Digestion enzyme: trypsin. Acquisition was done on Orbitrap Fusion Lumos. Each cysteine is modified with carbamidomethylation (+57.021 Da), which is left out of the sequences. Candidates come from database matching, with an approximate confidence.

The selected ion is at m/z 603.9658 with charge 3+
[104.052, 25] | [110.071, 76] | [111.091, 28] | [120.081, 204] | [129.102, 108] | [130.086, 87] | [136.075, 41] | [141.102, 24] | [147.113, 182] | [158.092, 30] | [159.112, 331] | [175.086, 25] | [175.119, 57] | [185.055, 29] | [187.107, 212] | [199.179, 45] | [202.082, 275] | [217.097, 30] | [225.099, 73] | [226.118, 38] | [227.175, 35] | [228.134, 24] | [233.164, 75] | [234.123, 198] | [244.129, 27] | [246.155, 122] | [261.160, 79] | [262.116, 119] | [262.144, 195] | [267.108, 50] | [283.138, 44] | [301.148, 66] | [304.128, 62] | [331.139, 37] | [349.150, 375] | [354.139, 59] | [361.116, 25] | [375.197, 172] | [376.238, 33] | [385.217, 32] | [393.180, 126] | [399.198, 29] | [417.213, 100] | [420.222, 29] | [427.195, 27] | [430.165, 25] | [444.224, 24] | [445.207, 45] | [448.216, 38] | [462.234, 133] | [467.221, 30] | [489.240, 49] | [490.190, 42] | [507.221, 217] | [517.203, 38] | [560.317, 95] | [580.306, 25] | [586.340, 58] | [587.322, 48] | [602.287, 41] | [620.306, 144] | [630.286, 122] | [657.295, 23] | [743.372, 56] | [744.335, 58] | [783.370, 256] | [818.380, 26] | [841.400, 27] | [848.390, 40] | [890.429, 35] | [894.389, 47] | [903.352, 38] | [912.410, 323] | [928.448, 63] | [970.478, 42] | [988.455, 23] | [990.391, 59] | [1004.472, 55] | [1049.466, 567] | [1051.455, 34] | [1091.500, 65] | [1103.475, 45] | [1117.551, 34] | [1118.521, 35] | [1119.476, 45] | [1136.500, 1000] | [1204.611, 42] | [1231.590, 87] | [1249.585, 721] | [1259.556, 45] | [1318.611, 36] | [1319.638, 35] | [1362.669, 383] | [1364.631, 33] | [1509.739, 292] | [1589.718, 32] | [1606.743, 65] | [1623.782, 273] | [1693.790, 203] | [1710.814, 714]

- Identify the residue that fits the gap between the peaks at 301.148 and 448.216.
  The peaks are 147.068 apart, matching phenylalanine (F) with residue mass 147.068.

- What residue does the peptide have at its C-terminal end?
  Lysine, i.e. K.

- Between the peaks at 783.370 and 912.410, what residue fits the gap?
  The interval measures 129.040 and matches glutamate (E), residue mass 129.043.

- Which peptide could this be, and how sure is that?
  VSNFLLSHEYLNMDK 99%

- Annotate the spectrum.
  104.052 immonium M, 110.071 immonium H, 120.081 immonium F, 129.102 y1-18, 130.086 y1-17, 136.075 immonium Y, 147.113 y1, 159.112 a2, 187.107 b2, 199.179 int(LL-28), 202.082 int(SN), 225.099 int(SH), 227.175 int(LL), 228.134 int(LN), 233.164 int(FL-28), 234.123 int(NF-28), 244.129 y2-18, 261.160 int(FL), 262.116 int(NF), 267.108 int(HE), 283.138 b3-18, 301.148 b3, 331.139 int(SNF-18), 349.150 int(SNF), 354.139 int(SHE), 361.116 int(NMD), 393.180 y3, 420.222 a4, 448.216 b4, 462.234 int(SNFL), 467.221 int(LSHE), 490.190 y4-17, 507.221 y4, 517.203 int(SHEY), 620.306 y5, 783.370 y6, 912.410 y7, 1049.466 y8, 1119.476 y9-17, 1136.500 y9, 1249.585 y10, 1362.669 y11, 1509.739 y12, 1606.743 y13-17, 1623.782 y13, 1693.790 y14-17, 1710.814 y14

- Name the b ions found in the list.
  b2, b3 and b4.